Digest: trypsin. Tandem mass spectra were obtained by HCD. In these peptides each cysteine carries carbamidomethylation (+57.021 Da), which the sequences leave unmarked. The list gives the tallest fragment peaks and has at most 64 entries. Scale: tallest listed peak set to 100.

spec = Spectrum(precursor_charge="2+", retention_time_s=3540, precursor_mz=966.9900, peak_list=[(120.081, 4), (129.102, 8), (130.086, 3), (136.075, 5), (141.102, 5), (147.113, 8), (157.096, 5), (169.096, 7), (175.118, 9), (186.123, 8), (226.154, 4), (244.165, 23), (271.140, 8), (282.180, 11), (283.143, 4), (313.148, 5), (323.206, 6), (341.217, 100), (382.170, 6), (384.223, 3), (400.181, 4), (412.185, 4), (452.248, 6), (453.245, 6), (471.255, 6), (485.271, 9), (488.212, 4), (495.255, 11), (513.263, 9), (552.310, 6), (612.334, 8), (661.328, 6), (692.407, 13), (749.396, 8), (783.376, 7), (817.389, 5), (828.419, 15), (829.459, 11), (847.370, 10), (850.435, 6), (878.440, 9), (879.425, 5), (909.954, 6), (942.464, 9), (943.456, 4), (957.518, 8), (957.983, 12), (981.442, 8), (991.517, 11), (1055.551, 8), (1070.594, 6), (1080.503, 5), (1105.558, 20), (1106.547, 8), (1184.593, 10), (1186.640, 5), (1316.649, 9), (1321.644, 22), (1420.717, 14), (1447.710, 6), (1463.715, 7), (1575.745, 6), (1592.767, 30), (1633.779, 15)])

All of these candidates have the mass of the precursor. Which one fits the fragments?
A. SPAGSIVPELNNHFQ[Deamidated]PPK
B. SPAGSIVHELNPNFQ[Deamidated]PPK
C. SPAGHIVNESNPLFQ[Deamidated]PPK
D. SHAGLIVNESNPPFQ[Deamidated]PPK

Answer: B
b and y ions matched: 13 for A, 21 for B, 7 for C and 6 for D.

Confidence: good, 95%
Identified fragments:
y3: 341.217
b15: 1592.767
y2: 244.165
y11: 1321.644
b11: 1105.558
y7: 828.419
y12: 1420.717
precursor-H2O^2: 957.983
b6-H2O: 495.255
b10: 991.517
y10: 1184.593
b6: 513.263
b13: 1316.649
a6: 485.271
y8: 942.464
b9: 878.440
b8: 749.396
y1: 147.113
y1-H2O: 129.102
y9: 1055.551
b7: 612.334
int. PA: 169.096
b14: 1463.715
a9: 850.435
y11^2: 661.328
y4-H2O: 452.248
b5-H2O: 382.170
y3-H2O: 323.206
b15-NH3: 1575.745
int. PA-CO: 141.102
b4: 313.148
a2: 157.096
b5: 400.181
int. PNFQ[Deamidated]: 488.212
immonium F: 120.081
y2-H2O: 226.154
y1-NH3: 130.086